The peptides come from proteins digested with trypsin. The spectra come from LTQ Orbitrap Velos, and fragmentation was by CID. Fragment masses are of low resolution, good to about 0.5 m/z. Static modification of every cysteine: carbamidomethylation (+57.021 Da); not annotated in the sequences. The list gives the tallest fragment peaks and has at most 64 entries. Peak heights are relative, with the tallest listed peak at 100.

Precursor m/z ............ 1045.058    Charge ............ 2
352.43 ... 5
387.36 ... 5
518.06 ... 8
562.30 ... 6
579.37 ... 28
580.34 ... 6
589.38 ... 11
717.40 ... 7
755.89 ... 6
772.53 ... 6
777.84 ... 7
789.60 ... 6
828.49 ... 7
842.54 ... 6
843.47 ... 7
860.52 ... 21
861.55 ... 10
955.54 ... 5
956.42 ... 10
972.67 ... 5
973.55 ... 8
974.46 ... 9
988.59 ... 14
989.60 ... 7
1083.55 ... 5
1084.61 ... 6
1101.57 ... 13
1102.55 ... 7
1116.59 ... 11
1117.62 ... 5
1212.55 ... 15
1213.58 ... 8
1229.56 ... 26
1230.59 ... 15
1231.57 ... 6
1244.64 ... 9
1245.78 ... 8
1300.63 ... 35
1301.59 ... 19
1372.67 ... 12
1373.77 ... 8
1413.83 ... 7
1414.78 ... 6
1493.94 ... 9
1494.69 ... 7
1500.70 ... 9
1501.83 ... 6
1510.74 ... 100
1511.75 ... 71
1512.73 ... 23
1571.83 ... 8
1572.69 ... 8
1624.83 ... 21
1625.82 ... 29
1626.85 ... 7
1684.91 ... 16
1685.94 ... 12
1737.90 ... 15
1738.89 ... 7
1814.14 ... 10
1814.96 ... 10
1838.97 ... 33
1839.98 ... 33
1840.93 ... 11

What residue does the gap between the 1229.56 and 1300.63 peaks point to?
The gap is 71.07, which matches alanine (A), residue mass 71.04.

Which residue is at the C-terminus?
Lysine [K].

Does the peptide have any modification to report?
Modifications to report: none.

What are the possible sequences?
HITLNPLAQQQQQALEEK - confident

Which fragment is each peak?
b5-NH3+ (562.30), b5+ (579.37), b5+ isotope (580.34), y5+ (589.38), y6+ (717.40), y13++ (755.89), b7-NH3+ (772.53), b7+ (789.60), y7-NH3+ (828.49), b8-H2O+ (842.54), b8-NH3+ (843.47), b8+ (860.52), b8+ isotope (861.55), y8-H2O+ (955.54), y8-NH3+ (956.42), y8+ (973.55), b9+ (988.59), b9+ isotope (989.60), y9-H2O+ (1083.55), y9-NH3+ (1084.61), y9+ (1101.57), y9+ isotope (1102.55), b10+ (1116.59), b10+ isotope (1117.62), y10-NH3+ (1212.55), y10-NH3+ isotope (1213.58), y10+ (1229.56), y10+ isotope (1230.59), b11+ (1244.64), b11+ isotope (1245.78), y11+ (1300.63), y11+ isotope (1301.59), b12+ (1372.67), b12+ isotope (1373.77), y12+ (1413.83), y12+ isotope (1414.78), b13+ (1500.70), b13+ isotope (1501.83), y13+ (1510.74), y13+ isotope (1511.75), b14+ (1571.83), b14+ isotope (1572.69), y14+ (1624.83), b15+ (1684.91), b15+ isotope (1685.94), y15+ (1737.90), y15+ isotope (1738.89), b16+ (1814.14), b16+ isotope (1814.96), y16+ (1838.97), y16+ isotope (1839.98)

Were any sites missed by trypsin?
The peptide contains none.

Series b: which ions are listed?
b5, b7, b8, b9, b10, b11, b12, b13, b14, b15 and b16.